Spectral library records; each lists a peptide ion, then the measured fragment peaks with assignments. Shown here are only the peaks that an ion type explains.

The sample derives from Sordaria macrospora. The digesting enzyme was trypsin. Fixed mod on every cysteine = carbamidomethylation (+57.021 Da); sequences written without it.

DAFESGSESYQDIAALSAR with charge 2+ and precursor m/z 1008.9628
m=159.077;h=4 <a2+>
m=175.119;h=12 <y1+>
m=187.072;h=14 <b2+>
m=191.118;h=2 <int AF-CO>
m=199.071;h=4 <int ES-H2O>
m=217.082;h=2 <int ES>
m=219.113;h=4 <int AF>
m=246.157;h=10 <y2+>
m=249.124;h=5 <int FE-CO>
m=277.119;h=27 <int FE>
m=333.188;h=49 <y3+>
m=334.140;h=24 <b3+>
m=348.156;h=4 <int AFE>
m=364.149;h=8 <int FES>
m=435.187;h=4 <a4+>
m=445.171;h=4 <b4-H2O+>
m=446.273;h=28 <y4+>
m=463.183;h=14 <b4+>
m=517.311;h=34 <y5+>
m=532.202;h=6 <b5-H2O+>
m=550.214;h=6 <b5+>
m=588.348;h=54 <y6+>
m=589.227;h=4 <b6-H2O+>
m=607.236;h=2 <b6+>
m=676.256;h=7 <b7-H2O+>
m=694.270;h=2 <b7+>
m=701.431;h=31 <y7+>
m=805.303;h=5 <b8-H2O+>
m=816.457;h=32 <y8+>
m=823.308;h=2 <b8+>
m=892.330;h=5 <b9-H2O+>
m=927.493;h=6 <y9-NH3+>
m=944.518;h=47 <y9+>
m=1107.581;h=48 <y10+>
m=1176.593;h=2 <y11-H2O+>
m=1194.611;h=100 <y11+>
m=1323.654;h=47 <y12+>
m=1410.691;h=45 <y13+>
m=1467.706;h=75 <y14+>
m=1536.740;h=10 <y15-H2O+>
m=1554.743;h=88 <y15+>
m=1683.778;h=15 <y16+>
Posterior probability: 99%